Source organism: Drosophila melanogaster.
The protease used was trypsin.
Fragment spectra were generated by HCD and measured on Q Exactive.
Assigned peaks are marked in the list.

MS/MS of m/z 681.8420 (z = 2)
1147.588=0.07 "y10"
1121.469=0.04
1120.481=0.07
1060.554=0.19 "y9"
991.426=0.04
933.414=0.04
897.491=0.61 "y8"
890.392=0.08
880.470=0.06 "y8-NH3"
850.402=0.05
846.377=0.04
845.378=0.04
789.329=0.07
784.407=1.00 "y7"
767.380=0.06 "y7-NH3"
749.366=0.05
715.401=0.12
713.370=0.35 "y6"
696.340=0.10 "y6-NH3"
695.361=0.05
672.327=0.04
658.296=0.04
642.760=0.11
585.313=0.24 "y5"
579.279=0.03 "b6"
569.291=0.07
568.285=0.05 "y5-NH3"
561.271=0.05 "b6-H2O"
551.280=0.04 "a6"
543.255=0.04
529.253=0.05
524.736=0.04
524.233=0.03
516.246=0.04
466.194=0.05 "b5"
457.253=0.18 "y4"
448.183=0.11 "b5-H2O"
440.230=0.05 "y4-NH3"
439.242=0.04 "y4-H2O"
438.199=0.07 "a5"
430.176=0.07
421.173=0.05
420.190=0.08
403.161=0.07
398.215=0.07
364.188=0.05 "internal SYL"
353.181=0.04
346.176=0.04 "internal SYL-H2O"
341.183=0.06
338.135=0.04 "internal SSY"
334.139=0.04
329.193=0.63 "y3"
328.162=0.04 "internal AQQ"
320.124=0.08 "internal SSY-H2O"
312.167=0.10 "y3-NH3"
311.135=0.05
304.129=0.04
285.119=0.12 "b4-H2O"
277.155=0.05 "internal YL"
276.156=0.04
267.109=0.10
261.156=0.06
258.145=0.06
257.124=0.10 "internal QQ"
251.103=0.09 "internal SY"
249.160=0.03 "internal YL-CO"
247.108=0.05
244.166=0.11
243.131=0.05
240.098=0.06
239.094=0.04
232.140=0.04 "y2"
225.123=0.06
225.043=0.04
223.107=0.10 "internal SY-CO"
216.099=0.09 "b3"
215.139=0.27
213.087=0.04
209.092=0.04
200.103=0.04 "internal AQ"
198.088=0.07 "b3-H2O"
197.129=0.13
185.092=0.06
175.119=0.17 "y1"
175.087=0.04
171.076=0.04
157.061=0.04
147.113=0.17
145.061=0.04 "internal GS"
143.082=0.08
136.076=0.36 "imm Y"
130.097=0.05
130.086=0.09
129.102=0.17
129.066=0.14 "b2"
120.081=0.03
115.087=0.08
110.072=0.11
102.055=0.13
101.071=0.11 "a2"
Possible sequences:
1. AGSSYLAQQQPGR	0.99
Modified residues: none; Backbone bonds with an ion: 11 of 12; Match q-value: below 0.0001; Neutral mass: 1361.669 Da